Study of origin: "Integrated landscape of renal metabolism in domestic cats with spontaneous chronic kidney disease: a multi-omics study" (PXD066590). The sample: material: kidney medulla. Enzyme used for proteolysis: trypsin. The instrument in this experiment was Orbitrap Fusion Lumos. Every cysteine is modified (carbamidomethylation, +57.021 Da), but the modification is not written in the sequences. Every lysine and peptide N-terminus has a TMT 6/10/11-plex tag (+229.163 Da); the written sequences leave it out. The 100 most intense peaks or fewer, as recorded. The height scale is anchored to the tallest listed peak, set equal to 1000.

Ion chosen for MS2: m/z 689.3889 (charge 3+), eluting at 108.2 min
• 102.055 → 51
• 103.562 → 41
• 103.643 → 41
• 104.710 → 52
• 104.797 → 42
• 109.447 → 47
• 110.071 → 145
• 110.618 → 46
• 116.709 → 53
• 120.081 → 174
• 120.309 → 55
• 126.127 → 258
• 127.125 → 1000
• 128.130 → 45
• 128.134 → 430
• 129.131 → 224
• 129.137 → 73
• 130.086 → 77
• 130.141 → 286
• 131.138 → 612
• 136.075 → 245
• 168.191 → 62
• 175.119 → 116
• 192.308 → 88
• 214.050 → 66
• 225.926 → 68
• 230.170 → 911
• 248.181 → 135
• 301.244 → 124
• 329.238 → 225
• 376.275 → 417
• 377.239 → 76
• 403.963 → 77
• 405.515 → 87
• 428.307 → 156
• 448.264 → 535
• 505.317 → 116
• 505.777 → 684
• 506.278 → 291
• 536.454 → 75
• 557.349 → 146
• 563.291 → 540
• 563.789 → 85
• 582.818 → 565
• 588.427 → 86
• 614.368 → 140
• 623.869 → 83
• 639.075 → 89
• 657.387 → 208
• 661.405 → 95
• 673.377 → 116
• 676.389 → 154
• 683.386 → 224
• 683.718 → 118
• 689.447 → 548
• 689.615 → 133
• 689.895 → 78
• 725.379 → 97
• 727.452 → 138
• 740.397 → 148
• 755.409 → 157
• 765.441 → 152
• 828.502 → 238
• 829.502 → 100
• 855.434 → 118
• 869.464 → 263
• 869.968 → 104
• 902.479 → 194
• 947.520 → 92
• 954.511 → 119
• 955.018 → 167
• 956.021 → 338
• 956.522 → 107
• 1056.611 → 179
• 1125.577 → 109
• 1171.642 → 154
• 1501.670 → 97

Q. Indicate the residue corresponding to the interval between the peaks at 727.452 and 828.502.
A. The difference is 101.050, which corresponds to threonine (T), residue mass 101.048.

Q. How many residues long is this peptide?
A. The peptide is 14 residues long.

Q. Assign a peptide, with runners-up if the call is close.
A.
1) VVEGLTIN(+0.98)DFSREK | very strong

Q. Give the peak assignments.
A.
102.055 → imm(E)
120.081 → imm(F)
126.127 → tag reporter
127.125 → tag reporter
128.130 → tag reporter
128.134 → tag reporter
129.131 → tag reporter
129.137 → tag reporter
130.141 → tag reporter
131.138 → tag reporter
230.170 → tag ion
301.244 → a(1)
329.238 → b(1)
376.275 → y(1)
428.307 → b(2)
448.264 → y(5) 2+
505.317 → y(2)
505.777 → y(6) 2+
506.278 → y(6) 2+ 13C
557.349 → b(3)
563.291 → y(7) 2+
563.789 → y(7) 2+ 13C
614.368 → b(4)
683.386 → precursor-H2O 3+
683.718 → precursor-H2O 3+ 13C
727.452 → b(5)
755.409 → y(11) 2+
828.502 → b(6)
829.502 → b(6) 13C
869.464 → y(13) 2+
869.968 → y(13) 2+ 13C
1056.611 → b(8)
1125.577 → y(7)
1171.642 → b(9)

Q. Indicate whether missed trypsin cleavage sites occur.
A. missed=1; after R12.

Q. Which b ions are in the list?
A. b1, b2, b3, b4, b5, b6, b8 and b9.

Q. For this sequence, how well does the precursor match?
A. Theory gives m/z 689.3893; the error is then -0.6 ppm.

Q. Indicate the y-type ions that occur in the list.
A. y1, y2, y5, y6, y7, y11 and y13.